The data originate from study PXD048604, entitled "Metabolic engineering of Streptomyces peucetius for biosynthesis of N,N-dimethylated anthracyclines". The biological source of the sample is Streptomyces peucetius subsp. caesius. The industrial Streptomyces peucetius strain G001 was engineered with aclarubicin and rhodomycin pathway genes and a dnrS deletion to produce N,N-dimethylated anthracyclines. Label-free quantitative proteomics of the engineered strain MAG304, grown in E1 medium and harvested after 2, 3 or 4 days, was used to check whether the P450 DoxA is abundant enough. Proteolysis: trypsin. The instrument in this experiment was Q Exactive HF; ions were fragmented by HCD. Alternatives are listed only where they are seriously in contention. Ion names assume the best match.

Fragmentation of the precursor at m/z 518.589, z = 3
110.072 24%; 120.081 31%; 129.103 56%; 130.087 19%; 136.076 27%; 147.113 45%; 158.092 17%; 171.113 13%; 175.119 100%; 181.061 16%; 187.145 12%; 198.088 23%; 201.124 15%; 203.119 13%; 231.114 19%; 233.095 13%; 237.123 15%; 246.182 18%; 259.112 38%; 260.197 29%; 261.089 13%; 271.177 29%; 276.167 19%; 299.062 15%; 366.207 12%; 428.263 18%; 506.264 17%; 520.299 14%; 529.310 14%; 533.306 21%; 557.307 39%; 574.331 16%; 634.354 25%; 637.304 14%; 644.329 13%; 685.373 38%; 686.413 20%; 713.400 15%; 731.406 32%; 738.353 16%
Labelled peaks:
- y1, 147.113
- y2, 246.182
- y4, 506.264
- y5, 637.304
- y6, 738.353
- b4, 428.263
- b5, 557.307
- b6, 685.373
- y1-18, 129.103
- y1-17, 130.087
- a5, 529.310
Peptide: RLTGEQMTMMEVK (almost certain, 99%)
Modifications: none
Source protein: AIM24 family protein (OGH68_25230, A0ABY6IL95)
Species: Streptomyces peucetius
Observed mass: 1552.745 Da
Order not shown by the fragments: R1-G4, M10-E11